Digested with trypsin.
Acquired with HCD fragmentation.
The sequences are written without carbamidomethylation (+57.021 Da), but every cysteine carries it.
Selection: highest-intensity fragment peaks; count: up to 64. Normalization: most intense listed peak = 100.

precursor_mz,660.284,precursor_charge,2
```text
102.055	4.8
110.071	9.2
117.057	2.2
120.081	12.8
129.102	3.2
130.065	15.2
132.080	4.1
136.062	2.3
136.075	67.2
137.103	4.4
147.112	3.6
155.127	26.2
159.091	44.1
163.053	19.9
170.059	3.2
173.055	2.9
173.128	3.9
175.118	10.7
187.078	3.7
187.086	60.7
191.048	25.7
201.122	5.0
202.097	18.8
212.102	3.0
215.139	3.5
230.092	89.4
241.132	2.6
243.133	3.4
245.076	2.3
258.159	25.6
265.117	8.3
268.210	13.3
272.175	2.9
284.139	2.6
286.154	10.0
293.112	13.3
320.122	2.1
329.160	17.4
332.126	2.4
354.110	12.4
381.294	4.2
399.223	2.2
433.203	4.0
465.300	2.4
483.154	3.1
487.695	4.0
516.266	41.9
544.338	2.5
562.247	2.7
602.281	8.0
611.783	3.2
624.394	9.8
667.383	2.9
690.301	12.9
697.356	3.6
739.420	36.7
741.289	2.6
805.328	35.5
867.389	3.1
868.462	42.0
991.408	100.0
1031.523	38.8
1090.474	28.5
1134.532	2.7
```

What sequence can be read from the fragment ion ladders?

Neutral precursor mass: 1318.553 Da, from m/z 660.284 at charge 2+.

From the C-terminus, the y series, with water plus one proton (19.018) as its origin:
y1 175.118: +156.100 = R
y3 433.203: +258.085 = tentatively E + E
y4 562.247: +129.044 = E
y5 690.301: +128.054 = Q
y6 805.328: +115.027 = D
y7 991.408: +186.080 = W
y8 1090.474: +99.066 = V
Spacing between the final y ion and MH+: 229.09 = a gap consistent with D + N, or Q + T

b ions read from the N-terminal end; the starting point is a proton (1.007):
b? 230.092: +229.085 = a gap consistent with D + N
b? 329.160: +99.068 = V

Reading, N- to C-terminus: <gap 229.085>VWDQE<gap 258.085>R (unresolved stretches are given as masses).

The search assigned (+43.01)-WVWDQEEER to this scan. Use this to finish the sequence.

- (+43.01)-W: calculated 229.085, observed 229.085
- EE: calculated 258.085, observed 258.085
The whole peptide comes to 1318.558 Da, against 1318.553 measured.

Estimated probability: 99%
Peak identities: immonium E at 102.055; immonium W at 159.091; y1 at 175.118; a1 at 202.097; b1 at 230.092; b2 at 329.160; y3 at 433.203; y7-NH3(2+) at 487.695; y4 at 562.247; y5 at 690.301; y6 at 805.328; y7 at 991.408; y8 at 1090.474